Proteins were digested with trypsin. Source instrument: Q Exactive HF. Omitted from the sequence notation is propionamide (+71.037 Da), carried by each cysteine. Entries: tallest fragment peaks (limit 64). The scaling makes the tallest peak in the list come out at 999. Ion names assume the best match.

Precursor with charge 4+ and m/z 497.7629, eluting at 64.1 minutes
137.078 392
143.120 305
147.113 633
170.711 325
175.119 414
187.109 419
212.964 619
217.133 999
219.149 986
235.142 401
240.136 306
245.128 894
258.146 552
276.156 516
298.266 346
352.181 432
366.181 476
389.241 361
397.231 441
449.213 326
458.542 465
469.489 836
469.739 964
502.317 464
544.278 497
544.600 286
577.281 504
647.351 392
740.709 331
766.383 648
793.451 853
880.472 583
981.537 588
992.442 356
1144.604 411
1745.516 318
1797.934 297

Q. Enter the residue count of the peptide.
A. It has 17 residues.

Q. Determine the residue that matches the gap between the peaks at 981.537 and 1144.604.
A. Here the gap is 163.067, a match for tyrosine (Y) with its residue mass of 163.063.

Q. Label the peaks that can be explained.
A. [(147.113, "y1"), (258.146, "y2-18"), (276.156, "y2"), (389.241, "y3"), (397.231, "y7(2+)"), (469.489, "y16(4+)"), (469.739, "y16(4+) iso1"), (502.317, "y4"), (544.278, "y14(3+)"), (647.351, "internal PGHIIE"), (766.383, "y13(2+)"), (793.451, "y7"), (981.537, "y9"), (1144.604, "y10")]

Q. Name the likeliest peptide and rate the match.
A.
* IPFVYSHYTSPGHIIEK (near certain)